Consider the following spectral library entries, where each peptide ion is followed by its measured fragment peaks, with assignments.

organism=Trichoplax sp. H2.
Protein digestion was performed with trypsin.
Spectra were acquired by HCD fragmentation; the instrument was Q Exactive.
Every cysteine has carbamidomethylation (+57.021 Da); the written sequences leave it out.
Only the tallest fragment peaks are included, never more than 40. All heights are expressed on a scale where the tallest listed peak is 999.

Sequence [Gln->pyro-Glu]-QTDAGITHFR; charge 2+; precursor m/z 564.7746
(84.045, 77) = a1
(84.081, 381)
(86.097, 999) = L/I immonium
(88.039, 51) = D immonium
(96.758, 222)
(101.071, 77) = Q immonium
(102.055, 69)
(110.071, 301) = H immonium
(120.081, 197) = F immonium
(129.102, 671)
(130.086, 196)
(133.043, 48)
(136.075, 189)
(143.118, 65) = internal GI-CO
(147.113, 285)
(171.113, 57) = internal GI
(173.092, 44)
(173.128, 57)
(175.118, 208) = y1
(180.101, 57)
(195.076, 77) = b2-H2O
(197.129, 125) = internal IT-H2O
(199.071, 43)
(201.123, 138)
(215.138, 53) = internal IT
(226.119, 42)
(251.149, 58)
(288.202, 126)
(313.184, 43)
(322.187, 164) = y2
(328.112, 172) = b3
(365.701, 134) = y6++
(371.153, 52) = a4
(399.150, 220) = b4
(401.223, 61) = y7++
(456.170, 200) = b5
(459.244, 145) = y3
(560.292, 444) = y4
(673.374, 65) = y5
(730.396, 323) = y6
Chance of being right: 0.99

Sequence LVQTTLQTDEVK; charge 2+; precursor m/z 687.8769
(96.758, 914)
(101.071, 469) = Q immonium
(129.102, 113) = y1-H2O
(130.087, 105) = y1-NH3
(147.113, 206) = y1
(185.093, 130)
(185.165, 999) = a2
(208.628, 86)
(212.103, 132)
(213.159, 204) = b2
(215.138, 519)
(218.149, 140)
(243.134, 607)
(246.181, 131) = y2
(329.183, 119) = internal VQT
(330.164, 114)
(406.710, 97)
(508.874, 96)
(523.251, 762)
(566.766, 359)
(572.792, 162) = y10-H2O++
(765.238, 116)
(785.417, 104)
(832.433, 131) = y7
(878.277, 122)
(933.487, 123) = y8
(966.660, 110)
(1018.501, 114)
(1034.527, 405) = y9
(1045.495, 160)
(1132.511, 188)
(1163.599, 127)
Chance of being right: 0.99